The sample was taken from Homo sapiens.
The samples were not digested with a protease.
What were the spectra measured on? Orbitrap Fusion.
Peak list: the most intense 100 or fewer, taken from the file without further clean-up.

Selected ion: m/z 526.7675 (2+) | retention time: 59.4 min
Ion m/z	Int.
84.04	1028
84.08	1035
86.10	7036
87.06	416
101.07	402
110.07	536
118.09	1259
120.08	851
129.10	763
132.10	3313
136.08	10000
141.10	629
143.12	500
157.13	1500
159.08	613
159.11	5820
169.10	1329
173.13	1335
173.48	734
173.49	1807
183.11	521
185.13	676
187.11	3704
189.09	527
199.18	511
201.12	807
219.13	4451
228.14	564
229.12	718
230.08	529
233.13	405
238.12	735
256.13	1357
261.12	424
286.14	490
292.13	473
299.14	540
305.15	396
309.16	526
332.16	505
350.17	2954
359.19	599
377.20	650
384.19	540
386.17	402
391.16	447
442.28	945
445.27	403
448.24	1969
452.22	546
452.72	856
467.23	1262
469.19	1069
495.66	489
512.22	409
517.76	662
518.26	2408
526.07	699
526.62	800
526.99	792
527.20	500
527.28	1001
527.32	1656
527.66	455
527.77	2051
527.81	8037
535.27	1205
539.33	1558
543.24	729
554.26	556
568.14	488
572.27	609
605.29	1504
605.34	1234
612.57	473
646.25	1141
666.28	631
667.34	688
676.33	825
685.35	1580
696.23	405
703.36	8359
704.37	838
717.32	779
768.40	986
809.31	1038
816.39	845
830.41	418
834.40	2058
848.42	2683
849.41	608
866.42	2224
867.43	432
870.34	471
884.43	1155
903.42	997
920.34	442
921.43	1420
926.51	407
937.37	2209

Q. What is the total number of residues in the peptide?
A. 11 amino acid residues.

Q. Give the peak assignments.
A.
ion	m/z
imm L/I	86.10
y1	132.10
imm Y	136.08
AS internal	159.08
a2	159.11
b2-H2O	169.10
b2	187.11
TS internal	189.09
y2-H2O	201.12
y2	219.13
YP-CO internal	233.13
PAS-H2O internal	238.12
PAS internal	256.13
YP internal	261.12
b3-H2O	332.16
b3	350.17
y4-H2O	359.19
y4	377.20
PASAG internal	384.19
y5	448.24
parent-H2O^2	517.76
b5	518.26
y6	535.27
b6	605.29
b7	676.33
y8-H2O	685.35
y8	703.36
y8 isotope	704.37
b9-H2O	816.39
b9	834.40
y9-H2O	848.42
y9	866.42
y9 isotope	867.43
b10-H2O	903.42
b10	921.43

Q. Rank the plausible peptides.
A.
- SVYPASAGTSL (prob. 99%)
Probable second peptide in the scan: AINDECYQV (2+), giving y1 118.09, b2 185.13, y4 512.22, b5 543.24, b6 646.25, b7 809.31, b8 937.37